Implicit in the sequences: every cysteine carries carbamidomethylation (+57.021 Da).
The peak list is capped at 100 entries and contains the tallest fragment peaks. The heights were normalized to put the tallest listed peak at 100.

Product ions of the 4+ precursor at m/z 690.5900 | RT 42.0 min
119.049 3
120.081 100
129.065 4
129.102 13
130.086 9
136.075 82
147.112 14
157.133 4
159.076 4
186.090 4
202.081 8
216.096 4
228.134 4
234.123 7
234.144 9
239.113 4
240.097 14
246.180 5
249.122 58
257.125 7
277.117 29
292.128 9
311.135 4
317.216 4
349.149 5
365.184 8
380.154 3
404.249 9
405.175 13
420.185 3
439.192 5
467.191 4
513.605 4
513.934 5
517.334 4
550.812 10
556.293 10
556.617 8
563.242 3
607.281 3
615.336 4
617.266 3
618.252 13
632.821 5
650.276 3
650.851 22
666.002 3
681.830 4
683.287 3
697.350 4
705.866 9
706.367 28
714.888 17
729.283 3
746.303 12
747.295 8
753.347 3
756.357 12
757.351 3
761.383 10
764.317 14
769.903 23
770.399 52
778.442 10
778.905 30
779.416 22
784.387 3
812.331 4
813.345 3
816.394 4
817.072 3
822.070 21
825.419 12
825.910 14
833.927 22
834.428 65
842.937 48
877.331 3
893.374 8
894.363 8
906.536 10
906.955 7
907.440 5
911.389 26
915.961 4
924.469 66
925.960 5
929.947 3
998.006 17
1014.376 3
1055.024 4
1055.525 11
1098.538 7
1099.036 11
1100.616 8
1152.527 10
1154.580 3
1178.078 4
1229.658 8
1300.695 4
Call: FEQSASNFYQQQAEGHKLYKDLK (probable)
Mods: none; Calculated mass: 2758.3351 Da; Mass error: -1.5 ppm; Share of listed intensity explained: 47%; Bonds covered: 8 of 22; From protein: Bridging integrator 2 (BIN2, Q9UBW5); Position in protein: 43-65; Taxon: Homo sapiens
Identified fragments:
y1+	147.112
y13++	779.416
y16+++	666.002
y17++	1055.525
y18++	1099.036
y20++	1178.078
b2+	277.117
b3+	405.175
b5+	563.242
b6+	650.276
b7+	764.317
b8+	911.389
y1-H2O+	129.102
y1-NH3+	130.086
y13-H2O++	770.399
y14-H2O++	834.428
y15-H2O++	915.961
b7-H2O+	746.303
b7-NH3+	747.295
b8-H2O+	893.374
b8-NH3+	894.363
a2+	249.122
int. SNF	349.149
int. YQQ	420.185
int. FYQ	439.192
immonium F	120.081
immonium Y	136.075

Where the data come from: The sample comes from Homo sapiens. enzyme=trypsin. Acquired with HCD fragmentation.